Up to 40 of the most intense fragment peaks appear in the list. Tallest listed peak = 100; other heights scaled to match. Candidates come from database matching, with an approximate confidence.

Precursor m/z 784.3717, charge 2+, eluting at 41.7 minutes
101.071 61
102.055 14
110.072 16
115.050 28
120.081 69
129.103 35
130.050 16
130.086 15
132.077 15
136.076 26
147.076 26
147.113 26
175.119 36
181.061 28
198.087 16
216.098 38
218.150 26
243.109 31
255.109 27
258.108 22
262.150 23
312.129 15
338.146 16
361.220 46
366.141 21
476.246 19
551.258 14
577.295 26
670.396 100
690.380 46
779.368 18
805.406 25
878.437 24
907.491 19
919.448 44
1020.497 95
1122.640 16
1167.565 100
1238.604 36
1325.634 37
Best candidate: GGQSAFTNDLTDVSR - very high, 99%
Formula: C64H102N20O26
Cleavages seen: 13 of 14
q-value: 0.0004
Protein: RNA helicase (Rs1, Q7JQN4)
Protein positions: 711-725
Species: Drosophila melanogaster
Precursor neutral mass: 1566.729 Da
Stretches of unproven order: none
Peaks accounted for:
* 101.07 = imm. Q
* 115.05 = b2
* 120.08 = imm. F
* 175.12 = y1
* 198.09 = internal QS-18
* 216.10 = internal QS
* 243.11 = b3
* 262.15 = y2
* 312.13 = b4-18
* 361.22 = y3
* 476.25 = y4
* 577.30 = y5
* 690.38 = y6
* 805.41 = y7
* 919.45 = y8
* 1020.50 = y9
* 1167.57 = y10
* 1238.60 = y11
* 1325.63 = y12

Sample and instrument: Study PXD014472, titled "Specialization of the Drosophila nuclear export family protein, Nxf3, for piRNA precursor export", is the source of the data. The sample was obtained from Drosophila melanogaster. Sample conditions: strain: w1118; material: ovary; genotype: wild type (control); time: 3-5 days old; treatment: Nxf3 immunoprecipitation; extract: anti-Nxf3 immunoprecipitate, on-bead trypsin digest. Protease for the digest: trypsin. Which instrument and fragmentation? Q Exactive HF and HCD.